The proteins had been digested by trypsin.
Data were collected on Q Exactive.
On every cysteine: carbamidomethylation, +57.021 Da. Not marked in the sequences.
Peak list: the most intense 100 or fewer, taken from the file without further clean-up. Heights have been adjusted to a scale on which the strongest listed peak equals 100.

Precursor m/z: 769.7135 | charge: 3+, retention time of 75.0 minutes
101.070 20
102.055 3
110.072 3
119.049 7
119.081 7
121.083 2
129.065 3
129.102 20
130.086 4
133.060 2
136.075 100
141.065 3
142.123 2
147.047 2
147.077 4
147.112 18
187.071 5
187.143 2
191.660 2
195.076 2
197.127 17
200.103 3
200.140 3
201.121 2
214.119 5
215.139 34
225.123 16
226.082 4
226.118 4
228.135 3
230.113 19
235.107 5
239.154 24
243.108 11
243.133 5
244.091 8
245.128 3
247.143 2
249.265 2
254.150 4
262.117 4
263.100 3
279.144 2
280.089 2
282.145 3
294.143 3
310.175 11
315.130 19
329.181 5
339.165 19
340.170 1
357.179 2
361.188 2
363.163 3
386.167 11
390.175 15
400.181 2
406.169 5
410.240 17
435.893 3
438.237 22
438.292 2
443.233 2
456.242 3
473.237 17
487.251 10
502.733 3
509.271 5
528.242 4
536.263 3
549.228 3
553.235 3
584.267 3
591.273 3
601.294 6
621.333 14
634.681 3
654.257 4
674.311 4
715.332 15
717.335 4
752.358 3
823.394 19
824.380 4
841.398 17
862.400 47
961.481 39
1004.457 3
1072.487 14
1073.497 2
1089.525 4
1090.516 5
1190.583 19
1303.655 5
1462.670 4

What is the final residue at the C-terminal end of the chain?
Lysine (K).

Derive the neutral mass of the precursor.
Neutral mass: 2306.119 Da; formula: (m/z − 1.00728) × 3.

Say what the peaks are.
136.075: immonium Y
862.400: y6
961.481: y7
215.139: a2
438.237: b5-H2O
101.070: immonium Q
129.102: y1-H2O
315.130: internal ADQ
823.394: b9-H2O
339.165: b4-H2O
1190.583: y9
230.113: internal TQ
147.112: y1
473.237: y3
841.398: b9
225.123: b2-H2O
715.332: y5
390.175: internal FNQ
1072.487: y8-NH3
310.175: y2
243.108: internal NQ
386.167: internal ADQA
244.091: internal DQ
601.294: y4
1303.655: y10
329.181: a4
235.107: internal AY
214.119: internal GGV
243.133: b2
187.071: internal AD
406.169: internal NQY
509.271: b6-H2O
1089.525: y8
147.077: y2-NH3++
262.117: internal FN
130.086: y1-NH3
824.380: b9-NH3
584.267: y4-NH3
200.103: internal QA
1004.457: b10
282.145: b3-H2O
363.163: internal QAY
752.358: b8-H2O
228.135: internal QV
456.242: b5
102.055: a1
553.235: internal FNQY
200.140: internal QV-CO
247.143: internal VF
357.179: b4
1073.497: y8-NH3 13C
340.170: b4-H2O 13C

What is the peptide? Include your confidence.
1. ELGGVADQAYITQVFNQYYK	confident

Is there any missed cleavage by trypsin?
It has none.